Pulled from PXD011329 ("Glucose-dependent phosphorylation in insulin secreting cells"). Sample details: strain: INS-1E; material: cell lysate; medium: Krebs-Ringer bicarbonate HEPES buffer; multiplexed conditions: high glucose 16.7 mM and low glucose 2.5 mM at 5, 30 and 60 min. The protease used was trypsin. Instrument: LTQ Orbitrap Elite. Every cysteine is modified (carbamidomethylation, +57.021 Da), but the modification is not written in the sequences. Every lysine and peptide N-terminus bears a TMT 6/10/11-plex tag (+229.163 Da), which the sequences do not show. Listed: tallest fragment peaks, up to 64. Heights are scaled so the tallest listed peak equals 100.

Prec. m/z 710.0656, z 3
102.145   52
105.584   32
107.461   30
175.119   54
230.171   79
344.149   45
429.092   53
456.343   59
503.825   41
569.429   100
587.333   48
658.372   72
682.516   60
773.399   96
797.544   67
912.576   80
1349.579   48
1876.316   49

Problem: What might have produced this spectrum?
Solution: LLILDDATSALDAGNQLR - 0.99

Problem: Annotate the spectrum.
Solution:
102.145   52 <none>
105.584   32 <none>
107.461   30 <none>
175.119   54 <y1>
230.171   79 <whole tag>
344.149   45 <int LDD>
429.092   53 <none>
456.343   59 <b2>
503.825   41 <none>
569.429   100 <b3>
587.333   48 <y5>
658.372   72 <y6>
682.516   60 <b4>
773.399   96 <y7>
797.544   67 <b5>
912.576   80 <b6>
1349.579   48 <none>
1876.316   49 <none>